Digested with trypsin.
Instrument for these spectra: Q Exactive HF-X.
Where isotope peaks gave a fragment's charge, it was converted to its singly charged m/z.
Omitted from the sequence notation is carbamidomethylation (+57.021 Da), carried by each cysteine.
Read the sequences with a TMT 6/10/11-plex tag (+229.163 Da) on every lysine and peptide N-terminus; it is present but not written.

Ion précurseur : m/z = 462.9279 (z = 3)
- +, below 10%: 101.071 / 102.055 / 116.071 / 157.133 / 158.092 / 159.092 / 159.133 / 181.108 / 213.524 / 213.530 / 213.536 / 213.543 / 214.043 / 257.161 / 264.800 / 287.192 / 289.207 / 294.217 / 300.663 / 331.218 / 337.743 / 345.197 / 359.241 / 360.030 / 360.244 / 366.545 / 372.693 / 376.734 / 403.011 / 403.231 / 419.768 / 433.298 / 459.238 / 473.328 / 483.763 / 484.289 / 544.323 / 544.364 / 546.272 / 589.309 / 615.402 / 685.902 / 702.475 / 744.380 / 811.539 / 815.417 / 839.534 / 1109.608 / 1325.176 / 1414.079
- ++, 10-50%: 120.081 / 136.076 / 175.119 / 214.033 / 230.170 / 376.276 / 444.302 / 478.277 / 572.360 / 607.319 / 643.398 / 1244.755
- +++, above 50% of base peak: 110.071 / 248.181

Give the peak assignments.
ion	m/z
y(1) +R	175.119
y(4) +GFV	478.277
y(5) +E	607.319
y(6) +H	744.380
y(6)^2	372.693
y(7) +A	815.417
b(1) +T	331.218
b(2) +I	444.302
b(3) +Q	572.360
b(4) +A	643.398
b(7)^2 +HEG	483.763
y(1)-NH3	158.092
y(2)-NH3	257.161
y(5)-H2O	589.309
a(3)	544.364
a(4)	615.402
Q immonium	101.071
E immonium	102.055
H immonium	110.071
F immonium	120.081
cleaved tag	230.170

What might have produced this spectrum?
TIQAHEGFVR (99%)